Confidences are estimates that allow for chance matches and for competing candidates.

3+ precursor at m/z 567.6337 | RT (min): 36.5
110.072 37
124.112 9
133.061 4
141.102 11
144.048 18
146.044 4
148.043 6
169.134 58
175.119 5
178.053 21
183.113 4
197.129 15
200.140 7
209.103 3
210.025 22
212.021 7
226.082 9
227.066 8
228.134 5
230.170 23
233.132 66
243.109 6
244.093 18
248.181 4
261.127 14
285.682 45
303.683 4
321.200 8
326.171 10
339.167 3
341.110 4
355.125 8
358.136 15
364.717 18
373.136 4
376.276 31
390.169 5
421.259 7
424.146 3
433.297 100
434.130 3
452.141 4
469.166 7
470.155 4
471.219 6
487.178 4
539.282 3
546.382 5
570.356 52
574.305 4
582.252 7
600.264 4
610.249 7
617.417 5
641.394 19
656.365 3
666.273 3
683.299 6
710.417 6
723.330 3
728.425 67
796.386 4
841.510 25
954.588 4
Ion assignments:
- imm H, 110.07
- b2-CH4SO, 197.13
- internal NL-CO, 200.14
- internal AH, 209.10
- internal NL, 228.13
- intact tag, 230.17
- a2, 233.13
- internal QN, 243.11
- internal DQ, 244.09
- b2, 261.13
- y3^2+, 285.68
- y4^2+, 321.20
- b3-CH4SO, 326.17
- internal EDQ-H2O, 355.13
- internal DQN, 358.14
- y5^2+, 364.72
- internal EDQ, 373.14
- y1, 376.28
- b3, 390.17
- y6^2+, 421.26
- y2, 433.30
- internal DQNL, 471.22
- internal EDQN, 487.18
- y3, 570.36
- y4, 641.39
- y10^2+, 656.37
- b6-CH4SO, 683.30
- y5-H2O, 710.42
- y5, 728.43
- b7-CH4SO, 796.39
- y6, 841.51
- y7, 954.59
Proposed peptides:
1. M[+15.9949]LEDQNLISAHGK[+229.1629] (prob. 99%)
Modifications: oxidation on M1 and a TMT 6/10/11-plex tag on K13 | Formula: C69[13C]4H122N19[15N]O24S | Share of listed intensity explained: 71% | Bonds covered: 9 of 12 | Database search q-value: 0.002 | Precursor neutral mass: 1699.879 Da | Residues whose order the peaks leave open: M1-L2, D4-N6

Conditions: Protease: trypsin.